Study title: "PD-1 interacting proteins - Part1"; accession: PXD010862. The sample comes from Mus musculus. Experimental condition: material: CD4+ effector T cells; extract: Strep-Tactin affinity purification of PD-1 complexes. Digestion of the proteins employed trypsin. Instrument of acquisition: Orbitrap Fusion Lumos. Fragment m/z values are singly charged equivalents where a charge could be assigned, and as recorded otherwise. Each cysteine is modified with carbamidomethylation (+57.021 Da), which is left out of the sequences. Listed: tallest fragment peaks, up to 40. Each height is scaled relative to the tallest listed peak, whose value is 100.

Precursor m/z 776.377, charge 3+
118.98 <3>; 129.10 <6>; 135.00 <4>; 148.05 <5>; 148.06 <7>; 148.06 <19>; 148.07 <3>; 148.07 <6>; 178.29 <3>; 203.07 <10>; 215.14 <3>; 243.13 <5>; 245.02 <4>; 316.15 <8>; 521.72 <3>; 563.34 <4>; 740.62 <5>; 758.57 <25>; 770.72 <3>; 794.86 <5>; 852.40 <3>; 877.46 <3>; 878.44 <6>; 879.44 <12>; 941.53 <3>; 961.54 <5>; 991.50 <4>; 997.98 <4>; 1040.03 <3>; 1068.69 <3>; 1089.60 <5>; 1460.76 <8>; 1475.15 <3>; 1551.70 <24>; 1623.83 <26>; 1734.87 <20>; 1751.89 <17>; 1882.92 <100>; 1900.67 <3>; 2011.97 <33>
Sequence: SDLEMQYET[Formyl]LQEELMALKK (40%)
Measured neutral mass: 2326.109 Da
Assigned peaks:
| m/z | ion |
|---|---|
| 961.54 | y8 |
| 1089.60 | y9 |
| 1460.76 | y12 |
| 1623.83 | y13 |
| 1751.89 | y14 |
| 1882.92 | y15 |
| 2011.97 | y16 |
| 203.07 | b2 |
| 316.15 | b3 |
| 129.10 | y1-18 |
| 1734.87 | y14-17 |
| 997.98 | y16-17^2 |
| 215.14 | internal-LE-28 |
| 243.13 | internal-LE |